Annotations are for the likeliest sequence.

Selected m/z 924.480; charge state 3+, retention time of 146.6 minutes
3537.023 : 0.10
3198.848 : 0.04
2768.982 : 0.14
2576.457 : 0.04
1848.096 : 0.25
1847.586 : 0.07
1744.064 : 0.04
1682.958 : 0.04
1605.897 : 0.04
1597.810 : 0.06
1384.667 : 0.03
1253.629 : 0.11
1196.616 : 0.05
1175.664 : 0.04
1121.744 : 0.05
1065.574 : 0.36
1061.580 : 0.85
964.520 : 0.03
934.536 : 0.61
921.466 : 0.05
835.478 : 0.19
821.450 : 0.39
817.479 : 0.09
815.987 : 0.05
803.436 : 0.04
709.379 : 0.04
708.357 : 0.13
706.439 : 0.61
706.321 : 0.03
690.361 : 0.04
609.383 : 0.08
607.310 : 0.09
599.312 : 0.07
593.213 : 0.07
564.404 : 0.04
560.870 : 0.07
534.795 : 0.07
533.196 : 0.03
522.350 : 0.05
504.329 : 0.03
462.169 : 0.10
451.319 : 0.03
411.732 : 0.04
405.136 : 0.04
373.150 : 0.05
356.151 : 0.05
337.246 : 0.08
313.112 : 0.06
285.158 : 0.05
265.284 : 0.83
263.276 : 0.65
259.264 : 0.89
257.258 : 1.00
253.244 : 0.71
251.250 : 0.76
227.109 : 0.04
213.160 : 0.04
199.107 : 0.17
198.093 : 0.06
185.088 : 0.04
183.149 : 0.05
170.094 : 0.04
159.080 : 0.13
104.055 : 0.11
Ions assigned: 104.06 = imm. M; 451.32 = y1; 522.35 = y2; 607.31 = b3; 609.38 = y3; 690.36 = b4-H2O; 706.44 = y4; 708.36 = b4; 803.44 = b5-H2O; 817.48 = y5-H2O; 821.45 = b5; 835.48 = y5; 934.54 = b6; 964.52 = y6; 1061.58 = y7; 1065.57 = b7; 1196.62 = b8; 1253.63 = b9
Peptide candidates:
* (tmtpro)-NGMTILMMGSADALPEEPSAK(tmtpro) (0.99)
Chemical formula: C106[13C]14H201N25[15N]4O38S3; Order not shown by the fragments: N1-M3, S10-L14

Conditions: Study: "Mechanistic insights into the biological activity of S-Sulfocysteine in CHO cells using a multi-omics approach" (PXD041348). The sample comes from Cricetulus griseus. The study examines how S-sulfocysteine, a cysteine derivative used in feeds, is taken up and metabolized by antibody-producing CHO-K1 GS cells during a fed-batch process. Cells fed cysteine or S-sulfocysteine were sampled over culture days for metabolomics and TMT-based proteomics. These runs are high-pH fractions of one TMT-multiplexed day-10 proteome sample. Sample conditions: run type: fraction series; strain: CHO-K1 GS; material: cells; extract: tryptic peptides, high pH reversed-phase fraction; fraction: fraction 3. Protease for the digest: trypsin. Data were collected on timsTOF Pro.